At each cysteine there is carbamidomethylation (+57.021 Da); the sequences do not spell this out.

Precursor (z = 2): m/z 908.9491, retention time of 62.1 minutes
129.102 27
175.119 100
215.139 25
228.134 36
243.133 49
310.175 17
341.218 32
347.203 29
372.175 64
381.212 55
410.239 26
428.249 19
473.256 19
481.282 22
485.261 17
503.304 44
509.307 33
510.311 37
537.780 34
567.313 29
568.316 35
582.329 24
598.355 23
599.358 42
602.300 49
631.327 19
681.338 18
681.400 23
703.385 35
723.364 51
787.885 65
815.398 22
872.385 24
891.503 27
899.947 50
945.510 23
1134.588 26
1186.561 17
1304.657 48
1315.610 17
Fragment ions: 175.12 -> y1; 347.20 -> y3; 503.30 -> y4; 703.39 -> y6; 945.51 -> y8; 473.26 -> y8^2; 537.78 -> y9^2; 602.30 -> y10^2; 723.36 -> y12^2; 787.89 -> y13^2; 243.13 -> b2; 372.18 -> b3; 485.26 -> b4; 872.39 -> b7; 815.40 -> y7-17; 1186.56 -> y10-17; 1315.61 -> y11-17; 215.14 -> a2; 899.95 -> p-18^2
Leading candidate: IEELEEELEAERTAR
Confidence in the match: 50%
Could also be: IEELEEEIEAERATR 40%
More than one sequence is compatible with the scan.

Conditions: The sample derives from Homo sapiens. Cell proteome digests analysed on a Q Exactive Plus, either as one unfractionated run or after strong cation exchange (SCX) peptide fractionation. Sample details: method: strong cation exchange fractionation; extract: strong cation exchange peptide fraction; fraction: SCX fraction 5. The peptides come from proteins digested with trypsin. Which fragmentation method? HCD.